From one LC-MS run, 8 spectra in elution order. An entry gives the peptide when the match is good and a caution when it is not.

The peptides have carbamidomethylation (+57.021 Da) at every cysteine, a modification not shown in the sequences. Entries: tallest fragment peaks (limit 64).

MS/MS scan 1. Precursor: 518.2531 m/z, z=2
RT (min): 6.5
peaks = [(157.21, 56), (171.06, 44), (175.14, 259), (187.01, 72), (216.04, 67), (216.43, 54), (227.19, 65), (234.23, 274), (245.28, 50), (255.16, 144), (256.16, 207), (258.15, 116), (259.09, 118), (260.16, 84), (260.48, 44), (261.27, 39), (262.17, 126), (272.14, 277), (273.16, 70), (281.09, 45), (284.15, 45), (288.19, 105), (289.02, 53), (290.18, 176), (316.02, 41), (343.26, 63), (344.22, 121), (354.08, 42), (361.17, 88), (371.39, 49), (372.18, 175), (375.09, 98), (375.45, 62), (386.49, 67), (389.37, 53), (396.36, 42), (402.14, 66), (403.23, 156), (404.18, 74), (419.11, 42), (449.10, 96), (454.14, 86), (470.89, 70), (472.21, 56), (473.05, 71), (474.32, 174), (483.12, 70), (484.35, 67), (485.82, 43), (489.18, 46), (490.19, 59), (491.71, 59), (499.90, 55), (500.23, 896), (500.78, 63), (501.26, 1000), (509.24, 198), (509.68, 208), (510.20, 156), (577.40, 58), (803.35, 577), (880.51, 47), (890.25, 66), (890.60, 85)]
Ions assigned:
ion	m/z
b4	375.09
a3	234.23
y1 or b2	175.14
b3 or y2	262.17
p-H2O++	509.24
Best candidate: SSSLEQAASR, very low, 35%; alternatively SLGSGGSISDR, very low, 15%
More than one peptide fits the precursor and some of the fragments.

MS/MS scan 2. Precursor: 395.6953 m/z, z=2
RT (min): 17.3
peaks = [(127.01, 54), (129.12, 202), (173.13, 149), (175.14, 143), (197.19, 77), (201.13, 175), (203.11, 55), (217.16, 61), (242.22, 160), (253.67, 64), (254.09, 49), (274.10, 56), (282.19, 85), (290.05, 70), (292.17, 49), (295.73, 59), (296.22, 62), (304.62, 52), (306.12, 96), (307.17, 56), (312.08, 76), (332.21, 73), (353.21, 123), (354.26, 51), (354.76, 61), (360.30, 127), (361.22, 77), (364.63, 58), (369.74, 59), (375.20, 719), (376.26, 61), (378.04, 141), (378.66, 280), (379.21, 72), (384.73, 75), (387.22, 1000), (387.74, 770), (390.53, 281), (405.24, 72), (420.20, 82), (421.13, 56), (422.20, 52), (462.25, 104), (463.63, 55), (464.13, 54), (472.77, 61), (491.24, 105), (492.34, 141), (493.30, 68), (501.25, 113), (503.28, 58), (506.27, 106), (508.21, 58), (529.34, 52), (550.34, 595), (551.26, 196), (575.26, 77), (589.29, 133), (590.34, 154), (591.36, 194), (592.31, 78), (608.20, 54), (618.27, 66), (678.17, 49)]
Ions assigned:
ion	m/z
y1	175.14
y2	306.12
y3	420.20
y4	491.24
y5	590.34
b2	201.13
b3-H2O	282.19
b4-H2O	353.21
a2	173.13
Best candidate: EAVANMR, medium, 80%

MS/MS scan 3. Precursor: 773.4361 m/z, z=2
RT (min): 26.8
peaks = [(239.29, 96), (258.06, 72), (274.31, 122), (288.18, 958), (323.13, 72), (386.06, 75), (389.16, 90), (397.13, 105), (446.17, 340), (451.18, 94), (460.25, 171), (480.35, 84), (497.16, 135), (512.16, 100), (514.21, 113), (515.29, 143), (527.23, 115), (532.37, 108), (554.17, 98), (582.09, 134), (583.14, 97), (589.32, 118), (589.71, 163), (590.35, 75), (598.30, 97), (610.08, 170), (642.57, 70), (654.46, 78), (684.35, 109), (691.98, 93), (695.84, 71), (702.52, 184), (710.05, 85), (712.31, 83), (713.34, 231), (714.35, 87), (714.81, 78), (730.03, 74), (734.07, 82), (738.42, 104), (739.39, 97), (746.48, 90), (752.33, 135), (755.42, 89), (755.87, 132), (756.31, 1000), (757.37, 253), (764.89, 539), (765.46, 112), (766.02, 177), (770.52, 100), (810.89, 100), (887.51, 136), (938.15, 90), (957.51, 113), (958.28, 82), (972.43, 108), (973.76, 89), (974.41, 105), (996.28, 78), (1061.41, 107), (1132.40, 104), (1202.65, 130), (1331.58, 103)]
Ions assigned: no assignments
Best candidate: unidentified

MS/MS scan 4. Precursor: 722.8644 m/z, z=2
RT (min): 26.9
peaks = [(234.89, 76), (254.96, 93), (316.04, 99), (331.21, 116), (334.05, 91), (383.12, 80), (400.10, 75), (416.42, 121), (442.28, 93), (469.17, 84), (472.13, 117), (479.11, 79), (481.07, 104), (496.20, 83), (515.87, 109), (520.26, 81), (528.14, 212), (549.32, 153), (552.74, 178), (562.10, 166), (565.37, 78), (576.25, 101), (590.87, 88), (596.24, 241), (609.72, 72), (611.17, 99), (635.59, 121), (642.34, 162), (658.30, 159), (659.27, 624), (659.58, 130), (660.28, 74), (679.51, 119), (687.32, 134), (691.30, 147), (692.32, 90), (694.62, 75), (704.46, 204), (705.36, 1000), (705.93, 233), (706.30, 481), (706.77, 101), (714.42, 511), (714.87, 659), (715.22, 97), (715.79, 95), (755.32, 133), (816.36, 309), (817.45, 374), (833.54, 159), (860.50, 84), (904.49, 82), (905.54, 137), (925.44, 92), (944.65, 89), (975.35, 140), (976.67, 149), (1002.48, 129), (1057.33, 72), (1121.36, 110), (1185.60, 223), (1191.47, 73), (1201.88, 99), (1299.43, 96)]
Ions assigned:
ion	m/z
y7	704.46
y8	833.54
y9	904.49
y10	975.35
y12++	609.72
y7-NH3	687.32
y8-NH3	816.36
a4	442.28
Best candidate: LLDQAAEGEKEGGK, medium, 75%

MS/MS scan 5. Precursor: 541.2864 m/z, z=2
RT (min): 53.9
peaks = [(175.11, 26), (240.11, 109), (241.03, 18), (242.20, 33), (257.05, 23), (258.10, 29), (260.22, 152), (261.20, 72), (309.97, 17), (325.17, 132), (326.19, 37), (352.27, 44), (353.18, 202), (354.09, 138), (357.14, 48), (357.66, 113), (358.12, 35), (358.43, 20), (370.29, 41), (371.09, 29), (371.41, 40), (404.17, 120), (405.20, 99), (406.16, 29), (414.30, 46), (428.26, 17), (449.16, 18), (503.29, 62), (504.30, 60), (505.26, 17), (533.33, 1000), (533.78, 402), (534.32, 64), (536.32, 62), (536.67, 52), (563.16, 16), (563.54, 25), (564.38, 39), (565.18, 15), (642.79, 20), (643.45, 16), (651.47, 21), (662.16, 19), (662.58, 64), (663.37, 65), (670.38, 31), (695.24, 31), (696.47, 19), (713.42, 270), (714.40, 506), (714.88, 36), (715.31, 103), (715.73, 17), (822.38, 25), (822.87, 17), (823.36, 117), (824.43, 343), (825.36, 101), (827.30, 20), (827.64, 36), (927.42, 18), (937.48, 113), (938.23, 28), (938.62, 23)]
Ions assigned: no assignments
Best candidate: unidentified

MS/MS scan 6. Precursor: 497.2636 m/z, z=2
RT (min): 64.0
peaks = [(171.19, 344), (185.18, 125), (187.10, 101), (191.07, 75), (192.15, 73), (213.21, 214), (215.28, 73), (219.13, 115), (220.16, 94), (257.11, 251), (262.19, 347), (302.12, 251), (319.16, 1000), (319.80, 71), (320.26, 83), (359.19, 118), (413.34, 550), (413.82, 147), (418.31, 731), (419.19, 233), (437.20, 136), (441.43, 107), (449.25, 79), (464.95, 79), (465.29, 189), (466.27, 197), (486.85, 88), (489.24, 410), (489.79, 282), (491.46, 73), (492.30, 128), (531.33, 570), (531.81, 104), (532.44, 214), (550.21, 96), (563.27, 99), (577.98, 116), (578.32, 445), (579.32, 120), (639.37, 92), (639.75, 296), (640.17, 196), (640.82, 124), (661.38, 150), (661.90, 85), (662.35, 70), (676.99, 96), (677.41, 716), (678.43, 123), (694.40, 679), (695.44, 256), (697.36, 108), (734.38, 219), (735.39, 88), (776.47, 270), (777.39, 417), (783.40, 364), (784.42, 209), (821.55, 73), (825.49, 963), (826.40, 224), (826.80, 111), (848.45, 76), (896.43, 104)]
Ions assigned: no assignments
Best candidate: none found

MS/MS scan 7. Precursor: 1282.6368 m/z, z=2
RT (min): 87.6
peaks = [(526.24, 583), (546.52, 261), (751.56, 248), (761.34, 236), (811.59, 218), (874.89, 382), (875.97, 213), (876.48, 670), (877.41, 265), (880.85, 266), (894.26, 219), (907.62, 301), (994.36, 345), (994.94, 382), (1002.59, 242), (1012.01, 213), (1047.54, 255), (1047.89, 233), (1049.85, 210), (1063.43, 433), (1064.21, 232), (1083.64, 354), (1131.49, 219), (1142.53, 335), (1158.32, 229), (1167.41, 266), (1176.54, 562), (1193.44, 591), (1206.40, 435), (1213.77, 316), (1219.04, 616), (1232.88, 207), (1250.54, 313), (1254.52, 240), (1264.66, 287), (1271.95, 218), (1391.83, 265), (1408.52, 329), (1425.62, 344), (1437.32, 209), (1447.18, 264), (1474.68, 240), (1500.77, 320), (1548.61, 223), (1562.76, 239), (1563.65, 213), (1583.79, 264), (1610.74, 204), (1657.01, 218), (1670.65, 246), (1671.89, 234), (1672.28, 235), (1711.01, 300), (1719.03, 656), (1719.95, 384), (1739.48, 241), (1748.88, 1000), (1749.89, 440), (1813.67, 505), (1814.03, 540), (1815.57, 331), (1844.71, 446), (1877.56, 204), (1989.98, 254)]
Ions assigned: no assignments
Best candidate: no confident match

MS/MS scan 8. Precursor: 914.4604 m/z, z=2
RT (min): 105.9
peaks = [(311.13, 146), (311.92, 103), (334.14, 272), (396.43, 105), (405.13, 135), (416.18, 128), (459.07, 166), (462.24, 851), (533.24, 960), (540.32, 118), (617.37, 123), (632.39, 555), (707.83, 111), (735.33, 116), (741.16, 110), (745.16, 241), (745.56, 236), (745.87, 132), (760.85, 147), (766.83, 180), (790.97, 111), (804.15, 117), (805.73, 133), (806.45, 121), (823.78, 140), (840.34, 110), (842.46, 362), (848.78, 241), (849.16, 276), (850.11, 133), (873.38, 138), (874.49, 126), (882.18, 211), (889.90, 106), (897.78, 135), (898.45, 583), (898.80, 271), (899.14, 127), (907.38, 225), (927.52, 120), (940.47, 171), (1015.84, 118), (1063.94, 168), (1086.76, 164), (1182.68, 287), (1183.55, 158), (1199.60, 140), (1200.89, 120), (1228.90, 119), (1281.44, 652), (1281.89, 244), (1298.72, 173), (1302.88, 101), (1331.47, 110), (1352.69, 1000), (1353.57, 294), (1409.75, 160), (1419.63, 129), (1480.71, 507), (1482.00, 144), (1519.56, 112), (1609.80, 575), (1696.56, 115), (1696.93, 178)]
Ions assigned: no assignments
Best candidate: none found

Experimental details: The origin of the sample is Prymnesium parvum. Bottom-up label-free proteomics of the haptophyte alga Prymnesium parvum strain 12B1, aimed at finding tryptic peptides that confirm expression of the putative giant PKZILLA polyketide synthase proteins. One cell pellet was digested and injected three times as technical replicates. Experimental condition: strain: 12B1; material: lyophilized cell pellet; extract: tryptic peptides (urea/SDS lysate). Cleaved with trypsin. Instrument used: Orbitrap Fusion. Fragmentation used: CID. Fragment m/z values are accurate only to about 0.5.